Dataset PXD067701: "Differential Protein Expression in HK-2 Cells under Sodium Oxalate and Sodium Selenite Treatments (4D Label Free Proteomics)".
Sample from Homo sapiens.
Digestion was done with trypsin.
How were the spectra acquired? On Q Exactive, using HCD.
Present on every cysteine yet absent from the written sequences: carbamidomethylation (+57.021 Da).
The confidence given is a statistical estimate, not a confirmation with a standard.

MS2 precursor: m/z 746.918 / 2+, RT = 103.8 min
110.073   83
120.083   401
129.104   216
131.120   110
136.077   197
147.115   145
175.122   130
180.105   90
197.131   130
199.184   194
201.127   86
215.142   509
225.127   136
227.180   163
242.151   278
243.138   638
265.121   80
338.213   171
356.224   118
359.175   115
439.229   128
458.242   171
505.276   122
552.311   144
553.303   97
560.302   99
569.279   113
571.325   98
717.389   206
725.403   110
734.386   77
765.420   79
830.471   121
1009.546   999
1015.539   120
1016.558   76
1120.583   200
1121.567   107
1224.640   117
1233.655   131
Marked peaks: y1 at 147.115, y3 at 439.229, y4 at 552.311, y6 at 765.420, y8 at 1009.546, y8²⁺ at 505.276, b2 at 243.138, b3 at 356.224, y1-H2O at 129.104, y9-NH3 at 1120.583, y9-H2O²⁺ at 560.302, y10-NH3 at 1233.655, b2-H2O at 225.127, b3-H2O at 338.213, a2 at 215.142, internal LL-CO at 199.184, internal LL at 227.180, internal LQ at 242.151, internal PFN at 359.175, imm F at 120.083, imm Y at 136.077
Best hit: ELLQPFNVLYEK
ID confidence: confident, 99%
Chemical formula: C71H109N15O20; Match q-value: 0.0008; Protein: Proliferation-associated protein 2G4 (PA2G4, Q9UQ80); Species: Homo sapiens; Measured neutral mass: 1491.821 Da; Cleavage: one end was not made by the enzyme; Order not fixed by the main ion series: E1-L2, P5-F6, N7-V8, Y10-E11